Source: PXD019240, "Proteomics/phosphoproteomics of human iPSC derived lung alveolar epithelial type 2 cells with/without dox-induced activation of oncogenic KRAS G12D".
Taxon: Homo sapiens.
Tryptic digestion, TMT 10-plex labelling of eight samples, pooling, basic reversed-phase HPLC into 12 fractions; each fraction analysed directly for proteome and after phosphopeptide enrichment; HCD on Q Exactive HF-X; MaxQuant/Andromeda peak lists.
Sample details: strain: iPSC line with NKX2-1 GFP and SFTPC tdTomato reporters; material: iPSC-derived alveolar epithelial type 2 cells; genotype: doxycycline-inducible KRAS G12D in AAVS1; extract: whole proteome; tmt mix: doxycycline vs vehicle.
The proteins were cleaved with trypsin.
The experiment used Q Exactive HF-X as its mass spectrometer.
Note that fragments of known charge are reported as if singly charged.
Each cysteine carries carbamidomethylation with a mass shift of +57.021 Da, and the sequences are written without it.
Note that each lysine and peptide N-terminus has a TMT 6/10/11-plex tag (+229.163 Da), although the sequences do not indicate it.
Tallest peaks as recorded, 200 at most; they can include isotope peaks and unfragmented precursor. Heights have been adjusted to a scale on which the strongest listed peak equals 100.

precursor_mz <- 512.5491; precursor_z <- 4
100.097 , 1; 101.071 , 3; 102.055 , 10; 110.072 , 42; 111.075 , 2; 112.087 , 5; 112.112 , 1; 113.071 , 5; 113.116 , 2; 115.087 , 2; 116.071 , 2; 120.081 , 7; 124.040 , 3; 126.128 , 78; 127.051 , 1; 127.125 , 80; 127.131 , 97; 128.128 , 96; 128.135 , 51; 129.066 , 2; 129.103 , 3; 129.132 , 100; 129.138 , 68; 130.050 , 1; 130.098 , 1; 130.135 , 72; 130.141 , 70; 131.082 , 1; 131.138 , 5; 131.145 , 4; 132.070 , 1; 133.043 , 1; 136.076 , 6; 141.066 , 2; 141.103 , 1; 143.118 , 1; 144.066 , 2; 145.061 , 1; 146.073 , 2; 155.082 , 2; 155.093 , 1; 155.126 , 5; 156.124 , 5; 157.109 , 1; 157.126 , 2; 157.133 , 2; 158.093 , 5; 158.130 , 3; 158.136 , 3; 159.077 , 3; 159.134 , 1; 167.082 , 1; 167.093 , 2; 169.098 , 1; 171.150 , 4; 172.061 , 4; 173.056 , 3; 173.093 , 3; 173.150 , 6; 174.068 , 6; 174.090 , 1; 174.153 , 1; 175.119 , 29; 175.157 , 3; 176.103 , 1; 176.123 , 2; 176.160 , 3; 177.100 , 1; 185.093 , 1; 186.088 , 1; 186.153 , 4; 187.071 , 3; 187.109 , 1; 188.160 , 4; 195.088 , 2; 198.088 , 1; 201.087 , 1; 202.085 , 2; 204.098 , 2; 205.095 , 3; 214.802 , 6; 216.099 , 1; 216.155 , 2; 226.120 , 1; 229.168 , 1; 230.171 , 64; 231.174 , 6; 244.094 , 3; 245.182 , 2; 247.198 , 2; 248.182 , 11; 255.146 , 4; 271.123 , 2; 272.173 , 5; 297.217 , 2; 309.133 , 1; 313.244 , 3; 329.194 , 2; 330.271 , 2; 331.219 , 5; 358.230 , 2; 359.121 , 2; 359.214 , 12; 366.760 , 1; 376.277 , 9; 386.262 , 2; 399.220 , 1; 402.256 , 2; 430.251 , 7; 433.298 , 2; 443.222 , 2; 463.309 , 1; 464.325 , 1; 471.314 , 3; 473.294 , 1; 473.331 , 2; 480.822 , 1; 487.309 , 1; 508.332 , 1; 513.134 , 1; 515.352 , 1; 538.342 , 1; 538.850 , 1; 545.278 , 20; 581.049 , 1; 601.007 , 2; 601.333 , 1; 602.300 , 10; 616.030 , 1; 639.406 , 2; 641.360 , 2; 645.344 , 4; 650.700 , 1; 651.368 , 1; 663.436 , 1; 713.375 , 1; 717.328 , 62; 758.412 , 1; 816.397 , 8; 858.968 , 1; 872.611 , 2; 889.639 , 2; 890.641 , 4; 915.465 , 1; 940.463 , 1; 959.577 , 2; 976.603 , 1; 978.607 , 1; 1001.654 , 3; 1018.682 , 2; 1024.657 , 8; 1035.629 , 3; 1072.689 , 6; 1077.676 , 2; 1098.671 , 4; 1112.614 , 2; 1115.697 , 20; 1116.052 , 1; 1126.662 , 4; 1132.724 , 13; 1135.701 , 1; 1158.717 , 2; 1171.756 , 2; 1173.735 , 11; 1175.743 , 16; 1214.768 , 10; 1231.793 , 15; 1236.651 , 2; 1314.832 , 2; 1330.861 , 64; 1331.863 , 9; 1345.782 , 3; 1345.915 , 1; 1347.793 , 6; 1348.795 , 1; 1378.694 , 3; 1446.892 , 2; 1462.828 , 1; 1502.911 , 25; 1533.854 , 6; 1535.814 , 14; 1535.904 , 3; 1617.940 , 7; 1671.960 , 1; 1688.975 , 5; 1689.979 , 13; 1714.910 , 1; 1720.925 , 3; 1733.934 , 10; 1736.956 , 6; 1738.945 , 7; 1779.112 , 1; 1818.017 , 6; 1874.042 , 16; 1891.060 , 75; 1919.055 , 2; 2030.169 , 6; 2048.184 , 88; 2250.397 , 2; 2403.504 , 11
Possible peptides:
1. EADGDVVNEKKR	0.99
Modifications: only the fixed ones | Theoretical neutral mass: 2046.1678 Da | Backbone bonds with an ion: 11 of 11 | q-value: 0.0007 | From protein: Arginine/serine-rich protein PNISR (PNISR, Q8TF01) | Location: 473-484 | Protein's organism: Homo sapiens | Observed mass: 2046.167 Da | Order not fixed by the main ion series: none
Fragment matches: 102.055 -> E immonium; 112.087 -> R-NH3 immonium; 126.128 -> reporter; 127.125 -> reporter; 127.131 -> reporter; 128.128 -> reporter; 128.135 -> reporter; 129.132 -> reporter; 129.138 -> reporter; 130.135 -> reporter; 130.141 -> reporter; 131.138 -> reporter; 131.145 -> reporter; 157.109 -> y1-H2O; 158.093 -> y1-NH3; 175.119 -> y1; 176.123 -> y1 13C; 230.171 -> tag ion; 231.174 -> tag ion 13C; 244.094 -> internal ADG; 297.217 -> y3^3; 331.219 -> a1; 359.121 -> internal ADGD; 359.214 -> b1; 402.256 -> a2; 430.251 -> b2; 515.352 -> y2-NH3; 545.278 -> b3; 602.300 -> b4; 717.328 -> b5; 758.412 -> b10^2; 816.397 -> b6; 872.611 -> y3-NH3; 889.639 -> y3; 915.465 -> b7; 1001.654 -> y4-NH3; 1018.682 -> y4; 1115.697 -> y5-NH3; 1132.724 -> y5; 1214.768 -> y6-NH3; 1231.793 -> y6; 1330.861 -> y7; 1331.863 -> y7 13C; 1502.911 -> y9; 1617.940 -> y10; 1671.960 -> y11-NH3; 1688.975 -> y11